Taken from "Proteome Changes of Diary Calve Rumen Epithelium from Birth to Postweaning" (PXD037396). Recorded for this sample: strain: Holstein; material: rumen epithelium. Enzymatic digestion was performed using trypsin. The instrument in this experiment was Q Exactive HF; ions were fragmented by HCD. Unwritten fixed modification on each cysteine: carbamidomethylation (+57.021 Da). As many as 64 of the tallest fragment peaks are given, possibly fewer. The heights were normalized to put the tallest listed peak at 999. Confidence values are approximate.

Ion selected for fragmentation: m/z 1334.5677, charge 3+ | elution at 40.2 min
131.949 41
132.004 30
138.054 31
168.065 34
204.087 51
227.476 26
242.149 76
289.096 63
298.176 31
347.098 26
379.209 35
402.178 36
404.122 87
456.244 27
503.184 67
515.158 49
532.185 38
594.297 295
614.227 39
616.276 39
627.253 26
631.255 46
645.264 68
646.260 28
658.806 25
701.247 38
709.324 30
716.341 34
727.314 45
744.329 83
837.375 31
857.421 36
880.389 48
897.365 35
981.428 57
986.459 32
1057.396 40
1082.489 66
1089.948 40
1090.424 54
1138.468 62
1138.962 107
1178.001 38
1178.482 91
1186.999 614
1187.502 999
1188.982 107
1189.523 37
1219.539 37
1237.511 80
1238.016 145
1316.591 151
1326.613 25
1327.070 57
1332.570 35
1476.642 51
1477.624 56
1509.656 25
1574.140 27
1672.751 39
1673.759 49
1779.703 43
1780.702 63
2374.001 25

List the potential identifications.
IQCQDVLECADPVTPPGECCPVCPHTTGGGN(deam)TNFGR
How sure: very strong

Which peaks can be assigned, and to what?
1187.502: y22²⁺ iso1
1186.999: y22²⁺
594.297: y5
1316.591: y13
1238.016: y23²⁺ iso1
1138.962: y21²⁺ iso1
1178.482: y22-NH3²⁺
404.122: internal-CQD
744.329: b6
1237.511: y23²⁺
242.149: b2
645.264: b5
1082.489: y11
289.096: internal-QC
1138.468: y21²⁺
981.428: y10
1327.070: y25-NH3²⁺
1476.642: y14
1673.759: y16 iso1
880.389: y9
727.314: b6-NH3
1089.948: y20²⁺
1672.751: y16
1178.001: y22-H2O²⁺
1219.539: y12
402.178: b3
857.421: b7
379.209: y3
1332.570: b11
716.341: a6
986.459: b8
298.176: internal-PVT
709.324: y6
456.244: internal-QDVL
627.253: b5-H2O
658.806: y13²⁺